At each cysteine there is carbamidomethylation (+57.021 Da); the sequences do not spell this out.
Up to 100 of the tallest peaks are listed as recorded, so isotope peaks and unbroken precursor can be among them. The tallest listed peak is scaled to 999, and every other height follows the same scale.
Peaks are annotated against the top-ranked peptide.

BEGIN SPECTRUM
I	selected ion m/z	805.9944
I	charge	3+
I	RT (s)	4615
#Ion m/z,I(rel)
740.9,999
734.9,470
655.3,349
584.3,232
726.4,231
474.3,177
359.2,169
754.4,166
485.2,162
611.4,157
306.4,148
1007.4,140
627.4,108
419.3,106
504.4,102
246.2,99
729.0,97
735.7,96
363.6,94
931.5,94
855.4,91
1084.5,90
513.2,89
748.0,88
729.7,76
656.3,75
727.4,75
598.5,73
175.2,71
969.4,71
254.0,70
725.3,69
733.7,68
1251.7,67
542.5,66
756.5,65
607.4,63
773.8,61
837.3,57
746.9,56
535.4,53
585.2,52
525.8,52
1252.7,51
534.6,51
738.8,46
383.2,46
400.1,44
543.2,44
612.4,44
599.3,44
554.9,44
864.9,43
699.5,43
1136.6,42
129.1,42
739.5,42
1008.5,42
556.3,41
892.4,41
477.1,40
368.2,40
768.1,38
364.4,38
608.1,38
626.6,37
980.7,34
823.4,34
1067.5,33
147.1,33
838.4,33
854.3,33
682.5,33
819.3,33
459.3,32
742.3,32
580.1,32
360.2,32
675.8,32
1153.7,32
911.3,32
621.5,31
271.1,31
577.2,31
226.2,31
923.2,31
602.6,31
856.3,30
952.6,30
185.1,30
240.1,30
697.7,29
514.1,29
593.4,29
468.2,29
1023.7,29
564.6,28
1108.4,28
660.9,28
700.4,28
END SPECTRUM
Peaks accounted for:
* 175.2 = y1
* 246.2 = y2
* 359.2 = y3
* 474.3 = y4
* 611.4 = y5
* 306.4 = y5²⁺
* 726.4 = y6
* 363.6 = y6²⁺
* 855.4 = y7
* 969.4 = y8
* 1084.5 = y9
* 607.4 = y10²⁺
* 271.1 = b2
* 400.1 = b3
* 513.2 = b4
* 584.3 = b5
* 655.3 = b6
* 754.4 = b7
* 383.2 = b3-NH3
* 823.4 = b8-H3PO4
* 854.3 = b15-H3PO4²⁺
* 627.4 = a6
* 485.2 = a4 or y8²⁺
* 748.0 = b19³⁺ or y12²⁺
* 360.2 = y3 M+1
* 514.1 = b4 M+1
* 585.2 = b5 M+1
* 612.4 = y5 M+1
* 656.3 = b6 M+1
* 727.4 = y6 M+1
* 856.3 = y7 M+1
Likeliest peptide: NRELAAVS[+79.9663]S[+79.9663]DEDNEDHDIAR 99%
Mods: phosphorylation on S8 and phosphorylation on S9
Calculated monoisotopic mass: 2414.9377 Da
Precursor mass error: +9.8 ppm
Backbone bonds with an ion: 16 of 19
Order not fixed by the main ion series: N1-R2, S8-D10

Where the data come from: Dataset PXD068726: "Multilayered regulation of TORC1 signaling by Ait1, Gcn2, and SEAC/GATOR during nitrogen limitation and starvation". The sample was prepared from Saccharomyces cerevisiae. enzyme=trypsin. Measurements were performed with Orbitrap Fusion Lumos as the instrument. The fragment scans are low resolution (about ±0.5 m/z).